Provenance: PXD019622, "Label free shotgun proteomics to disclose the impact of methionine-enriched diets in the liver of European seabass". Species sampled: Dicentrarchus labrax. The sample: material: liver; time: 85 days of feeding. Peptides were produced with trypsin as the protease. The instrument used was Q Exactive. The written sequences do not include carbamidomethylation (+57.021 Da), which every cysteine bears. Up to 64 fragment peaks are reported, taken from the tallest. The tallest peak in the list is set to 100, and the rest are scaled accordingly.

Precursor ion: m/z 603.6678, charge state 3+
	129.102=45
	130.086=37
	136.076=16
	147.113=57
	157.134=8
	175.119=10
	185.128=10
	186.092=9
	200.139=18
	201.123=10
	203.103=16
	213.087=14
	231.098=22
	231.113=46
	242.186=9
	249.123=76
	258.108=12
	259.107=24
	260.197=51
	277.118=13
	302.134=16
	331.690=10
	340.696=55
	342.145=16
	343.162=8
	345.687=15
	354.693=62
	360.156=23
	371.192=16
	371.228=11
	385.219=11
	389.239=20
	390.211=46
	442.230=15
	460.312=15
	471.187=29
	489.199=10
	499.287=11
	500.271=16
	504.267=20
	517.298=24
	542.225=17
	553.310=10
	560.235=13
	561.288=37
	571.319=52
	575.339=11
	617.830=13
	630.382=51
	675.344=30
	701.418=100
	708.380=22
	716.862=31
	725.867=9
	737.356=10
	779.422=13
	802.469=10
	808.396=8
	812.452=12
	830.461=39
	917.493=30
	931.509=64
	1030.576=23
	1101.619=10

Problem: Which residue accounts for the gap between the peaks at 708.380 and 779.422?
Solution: It works out to 71.042, which fits alanine (A) (residue mass 71.037).

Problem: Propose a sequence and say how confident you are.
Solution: LRDVSHALDNIDTVLK [very strong, 99%]

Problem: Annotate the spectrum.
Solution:
- y1-H2O, 129.102
- y1-NH3, 130.086
- y1, 147.113
- y2-H2O, 242.186
- y2, 260.197
- DVS internal, 302.134
- LDN internal, 343.162
- b6-H2O(2+), 345.687
- b6(2+), 354.693
- b3, 385.219
- b7(2+), 390.211
- y4, 460.312
- b9(2+), 504.267
- b5-H2O, 553.310
- b10(2+), 561.288
- b5, 571.319
- y5, 575.339
- b11(2+), 617.830
- b12(2+), 675.344
- b6, 708.380
- b13-H2O(2+), 716.862
- b13(2+), 725.867
- b7, 779.422
- y7, 802.469
- y8, 917.493
- y9, 1030.576
- y10, 1101.619

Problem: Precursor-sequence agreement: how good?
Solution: Against the calculated m/z of 603.6670, the error is +1.3 ppm.

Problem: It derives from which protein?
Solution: Prominin 1 b (A0A8C4I9I1), residues 354 to 369 (not unique: other genes encoding it, 9).